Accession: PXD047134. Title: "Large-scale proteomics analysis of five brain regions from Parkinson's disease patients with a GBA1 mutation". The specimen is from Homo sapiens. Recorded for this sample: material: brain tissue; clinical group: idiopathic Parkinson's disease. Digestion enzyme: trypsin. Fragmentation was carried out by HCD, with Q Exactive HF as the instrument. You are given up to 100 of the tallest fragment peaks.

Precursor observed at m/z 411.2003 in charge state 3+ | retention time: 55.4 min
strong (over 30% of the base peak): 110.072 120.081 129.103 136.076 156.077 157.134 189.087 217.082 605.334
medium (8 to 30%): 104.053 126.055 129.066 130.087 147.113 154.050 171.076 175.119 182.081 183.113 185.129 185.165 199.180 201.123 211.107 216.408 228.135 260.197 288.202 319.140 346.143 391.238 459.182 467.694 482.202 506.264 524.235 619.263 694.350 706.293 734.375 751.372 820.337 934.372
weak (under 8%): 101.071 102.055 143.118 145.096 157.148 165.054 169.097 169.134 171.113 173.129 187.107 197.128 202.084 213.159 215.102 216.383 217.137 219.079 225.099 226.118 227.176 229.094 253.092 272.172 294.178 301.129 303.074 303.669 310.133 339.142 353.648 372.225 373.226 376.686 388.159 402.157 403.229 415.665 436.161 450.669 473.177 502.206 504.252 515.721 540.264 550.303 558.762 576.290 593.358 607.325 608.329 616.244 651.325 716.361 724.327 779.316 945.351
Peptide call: ALLNNSHYYH, 0.99
Mods: none
Precursor error: +0.7 ppm
Share of listed intensity explained: 33%
Cleavages seen: 8 of 9
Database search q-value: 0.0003
From protein: Dihydrolipoyl dehydrogenase, mitochondrial (DLD, P09622)
Protein positions: 90-99
Taxon: Homo sapiens
Neutral mass: 1230.579 Da
Order taken from the database: A1-L2
Peaks accounted for: {"157.134": "a2", "136.076": "immonium Y", "156.077": "y1", "110.072": "immonium H", "467.694": "y7²⁺", "524.235": "y8²⁺", "185.129": "b2", "706.293": "y5", "482.202": "y3", "820.337": "y6", "934.372": "y7", "459.182": "y7-NH3²⁺", "319.140": "y2", "619.263": "y4", "301.129": "y2-H2O", "515.721": "y8-NH3²⁺", "388.159": "int SHY", "502.206": "int NSHY", "310.133": "y4²⁺", "339.142": "int NSH", "402.157": "y6-NH3²⁺", "353.648": "y5²⁺"}